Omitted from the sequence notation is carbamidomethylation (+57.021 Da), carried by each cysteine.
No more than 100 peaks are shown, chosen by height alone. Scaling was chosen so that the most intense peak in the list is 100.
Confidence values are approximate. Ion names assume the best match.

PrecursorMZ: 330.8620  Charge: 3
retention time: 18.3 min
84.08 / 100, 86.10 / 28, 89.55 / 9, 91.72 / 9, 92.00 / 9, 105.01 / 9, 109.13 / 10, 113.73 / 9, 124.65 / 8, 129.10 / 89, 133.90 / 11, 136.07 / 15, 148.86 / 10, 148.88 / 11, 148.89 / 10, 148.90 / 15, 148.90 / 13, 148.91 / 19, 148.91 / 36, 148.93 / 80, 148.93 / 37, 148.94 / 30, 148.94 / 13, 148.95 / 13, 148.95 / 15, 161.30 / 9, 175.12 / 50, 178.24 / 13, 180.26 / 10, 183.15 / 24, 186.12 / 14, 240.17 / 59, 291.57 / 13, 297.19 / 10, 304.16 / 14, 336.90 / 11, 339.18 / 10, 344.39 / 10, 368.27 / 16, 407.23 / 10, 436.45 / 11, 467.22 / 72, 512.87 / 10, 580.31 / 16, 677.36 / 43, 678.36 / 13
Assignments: 175.12 = y1 +R, 304.16 = y2 +E, 467.22 = y3 +Y, 580.31 = y4 +I, 677.36 = y5 +P, 339.18 = y5 2+, 186.12 = b2 +KG, 297.19 = b3-NH3, 84.08 = Imm-K-NH3, 86.10 = Imm-L/I, 136.07 = Imm-Y, 678.36 = y5 13C
Sequences that fit: {"KGKPIYER": "very strong"}
Precursor mass error: -1.7 ppm
Intensity explained: 37%
Bonds covered: 6 of 7
Observed mass: 989.564 Da

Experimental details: In terms of species, the sample is from Prevotella intermedia ATCC 25611 = DSM 20706. Recorded for this sample: strain: ATCC 25611. Digestion protease: trypsin. Instrument used: Orbitrap Fusion Lumos.